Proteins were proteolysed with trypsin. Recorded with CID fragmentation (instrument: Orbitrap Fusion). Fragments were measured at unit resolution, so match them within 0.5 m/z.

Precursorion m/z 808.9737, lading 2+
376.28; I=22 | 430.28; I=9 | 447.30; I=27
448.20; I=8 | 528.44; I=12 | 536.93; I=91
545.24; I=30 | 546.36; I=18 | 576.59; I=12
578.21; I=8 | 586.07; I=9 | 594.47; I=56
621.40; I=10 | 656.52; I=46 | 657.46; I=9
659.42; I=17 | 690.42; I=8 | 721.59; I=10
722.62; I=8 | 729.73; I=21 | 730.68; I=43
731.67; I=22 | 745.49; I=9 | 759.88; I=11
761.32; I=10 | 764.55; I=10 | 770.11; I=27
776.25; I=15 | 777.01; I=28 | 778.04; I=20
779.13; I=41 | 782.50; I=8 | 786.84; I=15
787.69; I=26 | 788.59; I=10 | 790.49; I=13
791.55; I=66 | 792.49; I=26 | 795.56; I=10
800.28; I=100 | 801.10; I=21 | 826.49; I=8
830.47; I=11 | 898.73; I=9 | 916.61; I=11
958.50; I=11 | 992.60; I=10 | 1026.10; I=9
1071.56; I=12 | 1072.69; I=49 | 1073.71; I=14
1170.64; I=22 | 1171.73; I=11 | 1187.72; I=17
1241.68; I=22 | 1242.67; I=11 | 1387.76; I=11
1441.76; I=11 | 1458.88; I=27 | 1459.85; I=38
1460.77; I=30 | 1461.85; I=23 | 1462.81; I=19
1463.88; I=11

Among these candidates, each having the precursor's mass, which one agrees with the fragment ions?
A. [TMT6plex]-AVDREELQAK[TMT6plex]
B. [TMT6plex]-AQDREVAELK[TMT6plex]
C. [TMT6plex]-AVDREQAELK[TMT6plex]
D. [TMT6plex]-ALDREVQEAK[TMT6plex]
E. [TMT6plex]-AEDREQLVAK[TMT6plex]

The answer is E.

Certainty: firm, 99%
Ion assignments:
  376.28 y1
  447.30 y2
  546.36 y3
  659.42 y4
  916.61 y6
  1072.69 y7
  536.93 y7^2
  1187.72 y8
  594.47 y8^2
  430.28 b2
  545.24 b3
  830.47 b5
  958.50 b6
  1071.56 b7
  1170.64 b8
  1241.68 b9
  800.28 parent-H2O^2
  448.20 y2+i
  1073.71 y7+i
  1171.73 b8+i
  1242.67 b9+i